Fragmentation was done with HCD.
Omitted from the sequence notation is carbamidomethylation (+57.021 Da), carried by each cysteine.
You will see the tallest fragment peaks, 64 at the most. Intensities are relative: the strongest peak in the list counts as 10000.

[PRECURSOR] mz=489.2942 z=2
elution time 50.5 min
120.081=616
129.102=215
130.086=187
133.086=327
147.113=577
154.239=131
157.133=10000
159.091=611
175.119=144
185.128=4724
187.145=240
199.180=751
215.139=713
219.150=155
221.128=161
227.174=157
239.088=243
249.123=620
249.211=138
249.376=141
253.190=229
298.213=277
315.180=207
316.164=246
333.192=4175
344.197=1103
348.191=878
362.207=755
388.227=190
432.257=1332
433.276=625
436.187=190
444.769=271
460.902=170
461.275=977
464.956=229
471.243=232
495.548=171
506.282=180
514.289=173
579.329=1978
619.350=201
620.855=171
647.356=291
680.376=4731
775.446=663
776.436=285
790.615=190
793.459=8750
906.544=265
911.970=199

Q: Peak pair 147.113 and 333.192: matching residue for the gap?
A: The observed gap, 186.079, agrees with the residue mass of tryptophan (W), 186.079.

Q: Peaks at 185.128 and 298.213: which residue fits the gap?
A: Difference 113.085, in line with leucine or isoleucine (L/I) (residue mass 113.084).

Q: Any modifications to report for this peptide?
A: The answer is no.

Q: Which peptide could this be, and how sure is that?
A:
#1 ALLTFVWK (high, 99%)

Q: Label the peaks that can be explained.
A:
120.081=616 imm(F)
129.102=215 y(1)-H2O
130.086=187 y(1)-NH3
133.086=327 ?
147.113=577 y(1)
154.239=131 ?
157.133=10000 a(2)
159.091=611 imm(W)
175.119=144 ?
185.128=4724 b(2)
187.145=240 int LT-CO
199.180=751 int LL-CO
215.139=713 int LT
219.150=155 ?
221.128=161 int TF-CO
227.174=157 int LL
239.088=243 ?
249.123=620 int TF
249.211=138 ?
249.376=141 ?
253.190=229 ?
298.213=277 b(3)
315.180=207 y(2)-H2O
316.164=246 y(2)-NH3
333.192=4175 y(2)
344.197=1103 int LTF-H2O
348.191=878 int TFV
362.207=755 int LTF
388.227=190 y(6)-H2O(2+)
432.257=1332 y(3)
433.276=625 ?
436.187=190 ?
444.769=271 y(7)-H2O(2+)
460.902=170 ?
461.275=977 int LTFV
464.956=229 ?
471.243=232 ?
495.548=171 ?
506.282=180 ?
514.289=173 ?
579.329=1978 y(4)
619.350=201 ?
620.855=171 ?
647.356=291 ?
680.376=4731 y(5)
775.446=663 y(6)-H2O
776.436=285 y(6)-NH3
790.615=190 ?
793.459=8750 y(6)
906.544=265 y(7)
911.970=199 ?